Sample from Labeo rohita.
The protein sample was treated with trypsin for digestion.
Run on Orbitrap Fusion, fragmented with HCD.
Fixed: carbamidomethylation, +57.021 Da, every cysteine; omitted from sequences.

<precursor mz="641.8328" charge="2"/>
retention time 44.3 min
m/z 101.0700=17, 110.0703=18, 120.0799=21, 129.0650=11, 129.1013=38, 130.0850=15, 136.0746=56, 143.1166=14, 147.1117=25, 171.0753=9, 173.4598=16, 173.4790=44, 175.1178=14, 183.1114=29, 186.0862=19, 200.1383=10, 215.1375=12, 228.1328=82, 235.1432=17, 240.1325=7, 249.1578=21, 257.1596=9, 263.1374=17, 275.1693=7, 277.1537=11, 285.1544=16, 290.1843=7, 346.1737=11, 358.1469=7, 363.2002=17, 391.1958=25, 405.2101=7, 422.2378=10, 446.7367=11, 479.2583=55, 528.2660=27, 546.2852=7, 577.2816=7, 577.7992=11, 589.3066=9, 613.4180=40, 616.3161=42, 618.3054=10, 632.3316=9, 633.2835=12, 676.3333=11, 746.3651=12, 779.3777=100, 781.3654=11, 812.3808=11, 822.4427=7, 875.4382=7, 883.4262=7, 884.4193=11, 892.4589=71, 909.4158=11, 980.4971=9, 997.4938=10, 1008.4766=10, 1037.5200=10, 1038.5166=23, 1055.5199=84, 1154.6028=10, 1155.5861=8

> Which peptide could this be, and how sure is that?
GAVYIYHGFQK, firm

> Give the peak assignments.
a2 101.07; imm. H 110.07; imm. F 120.08; b2 129.07; y1-18 129.10; y1-17 130.09; imm. Y 136.07; y1 147.11; a3 200.14; b3 228.13; int. VY-28 235.14; int. YI-28 249.16; y2-18 257.16; int. VY 263.14; y2 275.17; int. YI 277.15; int. YHG 358.15; a4 363.20; b4 391.20; y3-17 405.21; y3 422.24; y7^2 446.74; y4 479.26; y8^2 528.27; y9^2 577.80; y5 616.32; y6 779.38; y7-17 875.44; y7 892.46; y8 1055.52

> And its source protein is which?
Integrin alpha-1 (ROHU_024312, A0A498MJY7), residues 757 to 767.

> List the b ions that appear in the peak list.
b2, b3 and b4.